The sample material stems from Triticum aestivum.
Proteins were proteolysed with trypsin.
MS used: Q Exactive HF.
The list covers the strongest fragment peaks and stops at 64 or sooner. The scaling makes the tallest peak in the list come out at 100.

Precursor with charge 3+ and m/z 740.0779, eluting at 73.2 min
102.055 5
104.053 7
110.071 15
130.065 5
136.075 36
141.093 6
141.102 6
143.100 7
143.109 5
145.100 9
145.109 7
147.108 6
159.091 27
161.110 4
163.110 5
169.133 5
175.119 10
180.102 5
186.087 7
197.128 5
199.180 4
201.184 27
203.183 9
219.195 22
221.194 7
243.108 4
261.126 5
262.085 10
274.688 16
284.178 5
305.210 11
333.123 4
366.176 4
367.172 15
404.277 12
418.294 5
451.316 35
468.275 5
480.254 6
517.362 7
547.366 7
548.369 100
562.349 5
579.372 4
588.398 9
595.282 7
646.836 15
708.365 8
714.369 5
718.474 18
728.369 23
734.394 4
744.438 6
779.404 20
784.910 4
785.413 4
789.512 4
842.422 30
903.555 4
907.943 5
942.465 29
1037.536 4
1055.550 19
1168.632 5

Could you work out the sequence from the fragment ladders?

The precursor m/z of 740.0779 at charge 3+ translates to a neutral mass of 2217.212 Da.

The y-ion series, read from the C-terminus, with a start of 19.018 (water plus a proton):
y1 451.316: +432.298 = K(+304.21)
y2 548.369: +97.053 = P
y4 718.474: +170.105 = a gap (could be A + V, or G + L/I, in either order)
y5 789.512: +71.038 = A
y6 903.555: +114.043 = N
Step from the last y ion to MH+: 1314.66 = a gap that this step does not resolve

From a start of one proton (1.007), the b ions read from the N-terminal end:
b ion 367.172: +366.165 = a gap that this step does not resolve
b ion 480.254: +113.082 = L/I
b ion 595.282: +115.028 = D
b ion 708.365: +113.083 = L/I
b ion 779.404: +71.039 = A
b ion 942.465: +163.061 = Y
b ion 1055.550: +113.085 = L/I
b ion 1168.632: +113.082 = L/I

Across the two ladders, b 1168.632 to the complement of y 903.555: 147.04 = M(+15.99)

Combined: [366.165]LDLAYLLM[Oxidation]NA[170.105]PK[iTRAQ8plex]. These steps give only the mass of each gap. L stands for leucine or isoleucine, which have the same mass.

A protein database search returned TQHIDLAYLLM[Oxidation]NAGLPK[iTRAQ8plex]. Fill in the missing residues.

TQH accounts for the 366.165 gap (calc. 366.165).
GL accounts for the 170.105 gap (calc. 170.106).
Its calculated mass is 2217.213 Da, and the precursor gives 2217.212.

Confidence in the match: near certain, 99%
Peak identities: 451.316 [y1] | 548.369 [y2] | 274.688 [y2^2] | 718.474 [y4] | 789.512 [y5] | 903.555 [y6] | 367.172 [b3] | 480.254 [b4] | 595.282 [b5] | 708.365 [b6] | 779.404 [b7] | 942.465 [b8] | 1055.550 [b9] | 1168.632 [b10] | 1037.536 [b9-18] | 734.394 [precursor-17^3] | 186.087 [NA internal] | 243.108 [NAG internal] | 261.126 [LM[Oxidation] internal] | 262.085 [M[Oxidation]N internal] | 333.123 [M[Oxidation]NA internal] | 366.176 [HID internal] | 104.053 [immonium M] | 110.071 [immonium H] | 136.075 [immonium Y] | 305.210 [tag ion]